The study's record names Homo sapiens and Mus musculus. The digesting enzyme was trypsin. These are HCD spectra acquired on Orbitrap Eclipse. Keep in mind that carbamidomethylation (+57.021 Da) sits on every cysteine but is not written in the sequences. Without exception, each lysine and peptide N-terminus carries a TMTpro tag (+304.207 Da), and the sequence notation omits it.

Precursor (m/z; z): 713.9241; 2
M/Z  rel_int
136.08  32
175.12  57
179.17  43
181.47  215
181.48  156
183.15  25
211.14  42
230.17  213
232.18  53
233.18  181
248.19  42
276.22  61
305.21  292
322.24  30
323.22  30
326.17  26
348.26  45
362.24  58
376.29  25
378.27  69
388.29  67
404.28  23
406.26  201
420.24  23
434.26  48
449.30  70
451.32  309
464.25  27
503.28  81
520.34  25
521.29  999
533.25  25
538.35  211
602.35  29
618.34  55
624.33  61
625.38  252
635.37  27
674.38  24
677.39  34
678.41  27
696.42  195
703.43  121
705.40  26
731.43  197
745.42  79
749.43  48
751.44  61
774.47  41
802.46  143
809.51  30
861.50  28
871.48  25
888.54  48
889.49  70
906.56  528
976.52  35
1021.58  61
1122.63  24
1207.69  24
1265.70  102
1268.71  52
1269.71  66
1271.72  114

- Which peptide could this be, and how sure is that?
  1. TDPLASSK | 99%

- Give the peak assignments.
    451.32 y1+
  538.35 y2+
  625.38 y3+
  696.42 y4+
  809.51 y5+
  906.56 y6+
  1021.58 y7+
  406.26 b1+
  521.29 b2+
  618.34 b3+
  731.43 b4+
  802.46 b5+
  889.49 b6+
  976.52 b7+
  520.34 y2-H2O+
  678.41 y4-H2O+
  888.54 y6-H2O+
  503.28 b2-H2O+
  871.48 b6-H2O+
  378.27 a1+
  703.43 a4+
  774.47 a5+
  861.50 a6+
  183.15 int. PL-CO
  211.14 int. PL
  326.17 int. DPL
  305.21 tag ion

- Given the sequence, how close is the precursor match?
  Theoretical m/z = 713.9235, thus error = +0.8 ppm.